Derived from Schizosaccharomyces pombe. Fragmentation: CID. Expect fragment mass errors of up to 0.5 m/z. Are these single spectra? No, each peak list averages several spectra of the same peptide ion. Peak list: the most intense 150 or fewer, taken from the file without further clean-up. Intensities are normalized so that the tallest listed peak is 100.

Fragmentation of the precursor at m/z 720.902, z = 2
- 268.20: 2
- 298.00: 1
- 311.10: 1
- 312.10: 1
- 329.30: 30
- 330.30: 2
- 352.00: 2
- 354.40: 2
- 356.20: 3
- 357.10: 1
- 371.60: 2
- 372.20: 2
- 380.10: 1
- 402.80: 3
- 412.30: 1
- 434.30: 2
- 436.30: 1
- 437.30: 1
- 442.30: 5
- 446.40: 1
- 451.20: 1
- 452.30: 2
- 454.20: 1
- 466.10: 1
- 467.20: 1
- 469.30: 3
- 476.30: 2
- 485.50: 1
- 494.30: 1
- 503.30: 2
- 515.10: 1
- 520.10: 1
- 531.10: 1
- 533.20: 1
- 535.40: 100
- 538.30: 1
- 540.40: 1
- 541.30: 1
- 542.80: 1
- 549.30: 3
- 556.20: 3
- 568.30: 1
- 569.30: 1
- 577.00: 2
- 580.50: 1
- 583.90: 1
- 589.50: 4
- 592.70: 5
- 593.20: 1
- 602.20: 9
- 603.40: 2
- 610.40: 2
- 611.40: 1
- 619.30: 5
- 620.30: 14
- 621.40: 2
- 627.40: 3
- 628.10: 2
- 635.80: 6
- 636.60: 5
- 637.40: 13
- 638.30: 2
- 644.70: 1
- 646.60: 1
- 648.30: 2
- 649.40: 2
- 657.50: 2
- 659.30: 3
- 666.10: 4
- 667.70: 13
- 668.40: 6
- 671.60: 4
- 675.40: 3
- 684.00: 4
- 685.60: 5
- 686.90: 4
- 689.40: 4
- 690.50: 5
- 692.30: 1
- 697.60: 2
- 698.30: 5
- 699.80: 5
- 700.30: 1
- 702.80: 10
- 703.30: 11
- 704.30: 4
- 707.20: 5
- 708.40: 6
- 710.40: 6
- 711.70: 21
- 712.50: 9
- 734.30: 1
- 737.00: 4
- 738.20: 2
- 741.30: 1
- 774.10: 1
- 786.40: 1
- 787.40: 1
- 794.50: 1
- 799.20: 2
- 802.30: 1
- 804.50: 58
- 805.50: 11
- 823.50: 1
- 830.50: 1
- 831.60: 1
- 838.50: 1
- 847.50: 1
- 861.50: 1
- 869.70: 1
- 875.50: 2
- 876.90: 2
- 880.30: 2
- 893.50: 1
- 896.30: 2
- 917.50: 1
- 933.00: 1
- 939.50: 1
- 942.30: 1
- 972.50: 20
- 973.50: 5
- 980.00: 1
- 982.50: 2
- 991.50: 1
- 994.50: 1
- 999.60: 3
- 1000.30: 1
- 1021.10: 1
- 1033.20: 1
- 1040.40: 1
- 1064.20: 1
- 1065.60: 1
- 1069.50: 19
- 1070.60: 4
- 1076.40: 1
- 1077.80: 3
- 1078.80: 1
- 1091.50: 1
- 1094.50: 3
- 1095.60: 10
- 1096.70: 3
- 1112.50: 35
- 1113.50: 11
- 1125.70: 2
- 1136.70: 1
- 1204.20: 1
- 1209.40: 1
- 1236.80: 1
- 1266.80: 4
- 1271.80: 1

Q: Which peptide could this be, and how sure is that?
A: AVSNPPAPPPAIPGR
Est. probability: 0.99
Not ruled out: nothing close

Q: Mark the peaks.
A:
y3+	329.30
y4+	442.30
y8+	804.50
y8++	402.80
y10+	972.50
y11+	1069.50
y11++	535.40
b5+	469.30
b7+	637.40
b11+	999.60
b12+	1112.50
b14+	1266.80
y7-H2O+	689.40
b5-NH3+	452.30
b6-NH3+	549.30
b7-H2O+	619.30
b7-NH3+	620.30
b12-H2O+	1094.50
b12-NH3+	1095.60
parent-H2O++	711.70
b7-NH3+ isotope	621.40
b7+ isotope	638.30
y8+ isotope	805.50
y10+ isotope	973.50
y11+ isotope	1070.60
b12-NH3+ isotope	1096.70
b12+ isotope	1113.50

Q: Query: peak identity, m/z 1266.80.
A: That's b14+ at m/z 1266.80, in other words the first 14 residues (AVSNPPAPPPAIPG), charge 1+.

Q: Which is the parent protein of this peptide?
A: Actin-binding protein wsp1 (wsp1, O36027), residues 384 to 398.

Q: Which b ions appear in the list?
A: b5, b7, b11, b12 and b14.

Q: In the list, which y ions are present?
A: y3, y4, y8, y10 and y11.